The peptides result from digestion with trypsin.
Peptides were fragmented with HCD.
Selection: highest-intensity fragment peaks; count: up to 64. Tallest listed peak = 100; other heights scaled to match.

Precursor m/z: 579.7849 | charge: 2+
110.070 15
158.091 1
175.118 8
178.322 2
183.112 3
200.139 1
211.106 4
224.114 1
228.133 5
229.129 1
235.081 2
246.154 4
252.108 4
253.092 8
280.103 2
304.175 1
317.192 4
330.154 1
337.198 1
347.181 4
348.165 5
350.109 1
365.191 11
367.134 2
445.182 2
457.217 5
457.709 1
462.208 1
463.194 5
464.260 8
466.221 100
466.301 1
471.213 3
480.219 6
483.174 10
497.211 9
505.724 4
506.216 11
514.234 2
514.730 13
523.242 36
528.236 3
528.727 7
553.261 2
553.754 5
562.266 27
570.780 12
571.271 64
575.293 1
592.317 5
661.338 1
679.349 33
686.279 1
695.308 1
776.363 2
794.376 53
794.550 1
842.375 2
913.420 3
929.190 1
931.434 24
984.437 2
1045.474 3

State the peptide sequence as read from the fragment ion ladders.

The precursor has m/z 579.7849 and charge 2+, which gives a neutral mass of 1157.555 Da.

y series, reading in from the C-terminus, initial value water plus a proton (19.018):
y1 175.118: +156.100 = R
y2 246.154: +71.036 = A
y3 317.192: +71.038 = A
y4 464.260: +147.068 = F
y5 592.317: +128.057 = Q
y6 679.349: +87.032 = S
y7 794.376: +115.027 = D
y8 931.434: +137.058 = H
y9 1045.474: +114.040 = N
The whole peptide (MH+) lies 113.09 above the last y ion, matching L/I

The b ions, taken from the N-terminus, build up from a proton (1.007):
b2 228.133: +227.126 = a gap that fits A + R, or L/I + N, or Q + V (order open)
b3 365.191: +137.058 = H
b4 480.219: +115.028 = D
b6 695.308: +215.089 = a gap that fits N + T, or Q + S (order open)
b7 842.375: +147.067 = F
b8 913.420: +71.045 = A
Subtracting water and the last b ion from MH+: 227.13 = a gap that fits A + R, or L/I + N, or Q + V (order open)

The match is LNHDSQFAAR (calculated mass 1157.558 Da). The mass differences alone cannot distinguish L from I.

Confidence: very high
Ion assignments: 175.118 = y1, 246.154 = y2, 317.192 = y3, 464.260 = y4, 592.317 = y5, 679.349 = y6, 794.376 = y7, 931.434 = y8, 466.221 = y8^2+, 1045.474 = y9, 523.242 = y9^2+, 228.133 = b2, 365.191 = b3, 480.219 = b4, 695.308 = b6, 842.375 = b7, 913.420 = b8, 158.091 = y1-NH3, 229.129 = y2-NH3, 575.293 = y5-NH3, 661.338 = y6-H2O, 776.363 = y7-H2O, 457.709 = y8-NH3^2+, 514.234 = y9-H2O^2+, 514.730 = y9-NH3^2+, 211.106 = b2-NH3, 347.181 = b3-H2O, 462.208 = b4-H2O, 463.194 = b4-NH3, 200.139 = a2, 337.198 = a3, 570.780 = prec-H2O^2+, 571.271 = prec-NH3^2+, 224.114 = internal NH-CO, 252.108 = internal NH, 253.092 = internal HD, 367.134 = internal NHD, 110.070 = imm(H)